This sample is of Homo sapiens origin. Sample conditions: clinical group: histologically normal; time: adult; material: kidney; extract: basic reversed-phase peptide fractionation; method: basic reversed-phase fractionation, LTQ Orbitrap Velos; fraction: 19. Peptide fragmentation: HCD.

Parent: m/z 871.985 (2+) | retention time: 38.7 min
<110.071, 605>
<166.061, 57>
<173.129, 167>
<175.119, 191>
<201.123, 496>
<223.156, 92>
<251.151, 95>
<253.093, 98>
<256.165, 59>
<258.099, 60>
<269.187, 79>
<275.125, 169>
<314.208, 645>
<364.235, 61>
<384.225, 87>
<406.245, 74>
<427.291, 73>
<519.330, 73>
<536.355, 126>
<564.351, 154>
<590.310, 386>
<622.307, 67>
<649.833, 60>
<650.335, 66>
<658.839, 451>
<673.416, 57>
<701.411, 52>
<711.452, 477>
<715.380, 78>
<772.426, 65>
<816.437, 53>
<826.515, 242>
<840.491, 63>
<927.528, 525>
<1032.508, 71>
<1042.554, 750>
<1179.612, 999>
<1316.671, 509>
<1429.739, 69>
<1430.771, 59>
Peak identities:
y1: 175.119
y6: 711.452
y7: 840.491
y8: 927.528
y9: 1042.554
y10: 1179.612
y10++: 590.310
y11: 1316.671
y11++: 658.839
y12++: 715.380
b2: 201.123
b3: 314.208
b4: 427.291
b5: 564.351
b6: 701.411
b7: 816.437
b9: 1032.508
b11++: 622.307
y11-H2O++: 649.833
a2: 173.129
a5: 536.355
a6: 673.416
internal IH-CO: 223.156
internal IH: 251.151
internal HD: 253.093
internal HH: 275.125
internal IIH: 364.235
imm(H): 110.071
y11-H2O++ isotope: 650.335
Assignment: SLIIHHDSEPNLLVR
P(correct): 99%
PTMs: none; Elemental formula: C77H127N23O23; Monoisotopic mass: 1741.9475 Da; Intensity explained: 89%; Protein match: AP-2 complex subunit alpha-2 (AP2A2, O94973); Residues: 314-328; Organism: Homo sapiens; Measured neutral mass: 1741.955 Da; Order not shown by the fragments: S1-L2, P10-N11, L12-V14